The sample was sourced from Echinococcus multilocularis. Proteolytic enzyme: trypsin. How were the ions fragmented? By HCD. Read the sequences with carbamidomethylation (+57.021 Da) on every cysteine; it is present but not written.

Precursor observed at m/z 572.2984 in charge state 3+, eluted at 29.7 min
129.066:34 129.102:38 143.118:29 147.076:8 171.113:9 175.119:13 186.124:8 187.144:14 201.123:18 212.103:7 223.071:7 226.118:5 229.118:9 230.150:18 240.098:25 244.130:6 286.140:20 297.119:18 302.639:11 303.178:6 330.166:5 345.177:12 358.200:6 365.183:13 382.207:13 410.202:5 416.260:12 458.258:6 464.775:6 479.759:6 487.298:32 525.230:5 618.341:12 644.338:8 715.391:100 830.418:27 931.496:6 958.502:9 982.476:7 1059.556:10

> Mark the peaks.
int. GI-CO: 143.12
int. GI: 171.11
y1: 175.12
int. ID-CO: 201.12
int. ID: 229.12
int. TK: 230.15
b2-H2O: 240.10
int. KD: 244.13
int. GID: 286.14
b3-H2O: 297.12
y2: 303.18
int. DIT: 330.17
int. TKD: 345.18
y6++: 358.20
b4-H2O: 410.20
y3: 416.26
int. DITK: 458.26
y8++: 479.76
y4: 487.30
b5-H2O: 525.23
y5: 618.34
y11++: 644.34
y6: 715.39
y7: 830.42
y8: 958.50
b9-H2O: 982.48
y9: 1059.56

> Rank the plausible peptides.
1. EQGIDITKDPMALQR (0.99)

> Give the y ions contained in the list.
y1, y2, y3, y4, y5, y6, y7, y8, y9 and y11.

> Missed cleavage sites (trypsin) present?
Missed cleavages: 1; C-terminal to K8.